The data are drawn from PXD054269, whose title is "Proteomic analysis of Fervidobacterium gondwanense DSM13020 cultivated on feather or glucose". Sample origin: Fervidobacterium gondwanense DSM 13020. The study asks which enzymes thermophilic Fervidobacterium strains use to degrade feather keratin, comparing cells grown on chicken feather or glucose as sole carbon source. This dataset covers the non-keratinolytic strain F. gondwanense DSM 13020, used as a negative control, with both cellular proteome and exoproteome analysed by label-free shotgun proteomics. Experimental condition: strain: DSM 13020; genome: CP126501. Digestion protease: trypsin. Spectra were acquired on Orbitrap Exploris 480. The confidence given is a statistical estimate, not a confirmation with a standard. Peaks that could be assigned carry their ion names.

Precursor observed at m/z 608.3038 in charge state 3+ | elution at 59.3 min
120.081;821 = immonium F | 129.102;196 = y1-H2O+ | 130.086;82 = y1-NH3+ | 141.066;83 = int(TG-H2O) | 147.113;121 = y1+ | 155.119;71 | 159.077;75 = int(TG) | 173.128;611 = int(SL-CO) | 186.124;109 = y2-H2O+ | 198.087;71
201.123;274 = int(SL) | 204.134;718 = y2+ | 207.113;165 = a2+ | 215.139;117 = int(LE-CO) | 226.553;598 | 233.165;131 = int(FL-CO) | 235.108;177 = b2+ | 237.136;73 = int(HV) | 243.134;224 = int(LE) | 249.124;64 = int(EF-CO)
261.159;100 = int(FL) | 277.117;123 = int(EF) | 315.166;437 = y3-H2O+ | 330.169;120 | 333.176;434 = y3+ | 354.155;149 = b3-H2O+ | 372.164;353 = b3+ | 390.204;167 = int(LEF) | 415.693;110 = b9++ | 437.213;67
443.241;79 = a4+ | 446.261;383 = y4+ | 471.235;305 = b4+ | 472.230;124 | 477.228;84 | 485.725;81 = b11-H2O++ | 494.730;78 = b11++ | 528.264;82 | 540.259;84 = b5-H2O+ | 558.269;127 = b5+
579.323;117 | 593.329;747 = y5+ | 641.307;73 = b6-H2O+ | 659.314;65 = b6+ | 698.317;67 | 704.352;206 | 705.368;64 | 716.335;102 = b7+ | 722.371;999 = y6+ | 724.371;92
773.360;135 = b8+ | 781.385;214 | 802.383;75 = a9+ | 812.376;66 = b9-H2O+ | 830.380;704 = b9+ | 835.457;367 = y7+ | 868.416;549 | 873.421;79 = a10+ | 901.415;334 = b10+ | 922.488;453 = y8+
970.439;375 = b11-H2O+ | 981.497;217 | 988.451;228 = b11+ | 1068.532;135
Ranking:
1) FSHVSTGGGASLEFLEGK [firm]
Modifications: none | Precursor mass error: -0.1 ppm | Backbone bonds with an ion: 16 of 17 | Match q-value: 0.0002 | Protein match: Phosphoglycerate kinase (pgk, A0A1M7T5Y9) | Location: 369-386 | Taxon: Fervidobacterium gondwanense | Measured neutral mass: 1821.890 Da | Stretches of unproven order: F1-S2